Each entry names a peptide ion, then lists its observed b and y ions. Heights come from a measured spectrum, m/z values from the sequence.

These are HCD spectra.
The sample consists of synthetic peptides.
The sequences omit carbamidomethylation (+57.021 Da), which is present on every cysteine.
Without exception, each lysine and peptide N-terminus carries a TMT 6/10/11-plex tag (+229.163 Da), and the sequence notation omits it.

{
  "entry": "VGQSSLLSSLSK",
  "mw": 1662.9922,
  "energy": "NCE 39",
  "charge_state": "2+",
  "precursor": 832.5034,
  "peak_mz": [329.239, 376.276, 386.260, 463.308, 514.319, 576.392, 601.351, 663.424, 688.383, 750.456, 801.467, 863.540, 914.551, 976.624, 1001.583, 1063.656, 1088.615, 1150.688, 1201.699, 1288.731, 1335.768],
  "rel_int": [100, 82, 45, 96, 60, 37, 44, 50, 60, 92, 74, 57, 46, 19, 23, 17, 23, 24, 16, 9, 30],
  "assignment": ["b1", "y1", "b2", "y2", "b3", "y3", "b4", "y4", "b5", "y5", "b6", "y6", "b7", "y7", "b8", "y8", "b9", "y9", "b10", "b11", "y11"]
}

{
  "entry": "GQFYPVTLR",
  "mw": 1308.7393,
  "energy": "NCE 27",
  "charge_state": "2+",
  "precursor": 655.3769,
  "peak_mz": [175.119, 287.192, 288.203, 389.251, 415.250, 562.319, 585.372, 725.382, 748.435, 921.503, 1022.551, 1023.562, 1135.635],
  "rel_int": [100, 19, 10, 4, 27, 29, 26, 69, 14, 26, 19, 15, 18],
  "assignment": ["y1", "b1", "y2", "y3", "b2", "b3", "y5", "b4", "y6", "b6", "b7", "y8", "b8"]
}

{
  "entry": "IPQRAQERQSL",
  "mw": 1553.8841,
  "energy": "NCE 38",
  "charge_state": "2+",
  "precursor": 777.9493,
  "peak_mz": [132.102, 219.134, 343.254, 347.193, 462.285, 494.270, 503.294, 526.806, 558.299, 568.366, 604.857, 606.826, 632.336, 668.886, 712.402, 724.467, 795.504, 831.432, 923.562, 987.533, 1052.605, 1212.644],
  "rel_int": [2, 3, 100, 2, 2, 1, 23, 5, 1, 4, 28, 32, 3, 8, 13, 3, 1, 10, 2, 1, 8, 15],
  "assignment": ["y1", "y2", "b1", "y3", "b6^2", "y8^2", "y4", "b7^2", "y9^2", "b3", "b8^2", "y10^2", "y5", "b9^2", "b10^2", "b4", "b5", "y7", "b6", "y8", "b7", "y10"]
}

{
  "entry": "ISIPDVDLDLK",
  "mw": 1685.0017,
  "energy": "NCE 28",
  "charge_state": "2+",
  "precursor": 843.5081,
  "peak_mz": [343.254, 376.276, 430.286, 489.360, 543.370, 572.327, 604.387, 628.869, 640.423, 717.471, 755.450, 832.498, 854.518, 931.566, 969.545, 1046.593, 1082.630, 1143.646, 1197.656, 1256.730, 1343.762],
  "rel_int": [43, 20, 36, 83, 100, 5, 6, 1, 2, 35, 28, 8, 5, 20, 19, 2, 2, 58, 25, 3, 15],
  "assignment": ["b1", "y1", "b2", "y2", "b3", "y8^2", "y3", "y9^2", "b4", "y4", "b5", "y5", "b6", "y6", "b7", "y7", "b8", "y8", "b9", "y9", "y10"]
}

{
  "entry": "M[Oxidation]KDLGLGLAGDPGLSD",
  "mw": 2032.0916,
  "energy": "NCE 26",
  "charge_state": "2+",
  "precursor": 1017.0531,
  "peak_mz": [334.161, 488.235, 603.262, 651.896, 660.284, 687.415, 715.926, 731.321, 773.439, 821.966, 849.490, 850.476, 901.426, 907.018, 950.534, 1302.786, 1373.823, 1430.844, 1545.871],
  "rel_int": [1, 48, 2, 4, 2, 7, 2, 3, 100, 2, 5, 10, 2, 21, 8, 2, 2, 2, 10],
  "assignment": ["y3", "y5", "y6", "b8^2", "y7", "b9^2", "b10^2", "y8", "b11^2", "b12^2", "b3", "b13^2", "y10", "b14^2", "b15^2", "b8", "b9", "b10", "b11"]
}

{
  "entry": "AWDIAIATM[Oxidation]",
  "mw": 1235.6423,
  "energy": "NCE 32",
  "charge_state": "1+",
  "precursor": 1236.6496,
  "peak_mz": [166.053, 267.101, 301.207, 338.138, 487.287, 602.314, 715.398, 786.435, 899.519, 970.556, 1071.604],
  "rel_int": [3, 3, 20, 1, 11, 100, 45, 77, 29, 12, 3],
  "assignment": ["y1", "y2", "b1", "y3", "b2", "b3", "b4", "b5", "b6", "b7", "b8"]
}